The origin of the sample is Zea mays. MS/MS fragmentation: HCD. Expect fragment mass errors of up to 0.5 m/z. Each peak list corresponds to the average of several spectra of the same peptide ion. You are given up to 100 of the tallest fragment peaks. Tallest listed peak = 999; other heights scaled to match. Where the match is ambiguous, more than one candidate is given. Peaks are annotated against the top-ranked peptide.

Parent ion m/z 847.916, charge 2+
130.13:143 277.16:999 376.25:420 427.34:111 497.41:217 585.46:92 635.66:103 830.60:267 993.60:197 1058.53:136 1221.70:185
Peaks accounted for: 497.41 -> y5; 277.16 -> b2; 376.25 -> b3; 130.13 -> y1-NH3
Likeliest peptide: IYVVYYSM[+15.9949]YGHVGK [toss-up, 60%]; else none of these [toss-up, 40%]